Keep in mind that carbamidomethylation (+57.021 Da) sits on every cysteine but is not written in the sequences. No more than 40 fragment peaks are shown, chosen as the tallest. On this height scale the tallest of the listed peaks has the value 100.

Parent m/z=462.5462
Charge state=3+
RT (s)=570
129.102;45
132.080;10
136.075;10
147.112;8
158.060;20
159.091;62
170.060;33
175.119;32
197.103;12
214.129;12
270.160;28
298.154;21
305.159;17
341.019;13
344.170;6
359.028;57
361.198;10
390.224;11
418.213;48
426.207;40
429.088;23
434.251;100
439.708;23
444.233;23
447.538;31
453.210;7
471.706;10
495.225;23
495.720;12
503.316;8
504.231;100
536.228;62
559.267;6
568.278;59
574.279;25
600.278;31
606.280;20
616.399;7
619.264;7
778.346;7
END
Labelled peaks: 175.119 (y1 +R), 453.210 (y3 +YD), 305.159 (y4++ +R), 471.706 (y7++ +M[+15.9949]AD), 536.228 (y8++ +E), 600.278 (y9++ +K), 778.346 (y6-NH3), 439.708 (y7-CH4SO++), 504.231 (y8-CH4SO++), 568.278 (y9-CH4SO++), 298.154 (b2-NH3), 136.075 (Y immonium), 159.091 (W immonium)
Peptide call: WKEM[+15.9949]ADRYDR (very strong)
PTMs: oxidation on M4
Elemental formula: C59H88N18O19S
Theoretical neutral mass: 1384.6194 Da
Share of listed intensity explained: 41%
Bond coverage: 6 of 9
Protein: CTP synthase 1 (CTPS1, P17812)
Protein positions: 285-294
Organism: Homo sapiens
Order taken from the database: M4-D6, Y8-D9

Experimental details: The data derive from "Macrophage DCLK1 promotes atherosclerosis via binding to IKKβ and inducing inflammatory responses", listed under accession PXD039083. The biological material was derived from Homo sapiens. Sample conditions: strain: HEK293T; material: cell lysate immunoprecipitate; genotype: Flag-DCLK1 overexpression; extract: co-immunoprecipitation. The protein sample was treated with trypsin for digestion. The fragmentation method was HCD, and the measurements were made on Q Exactive Plus.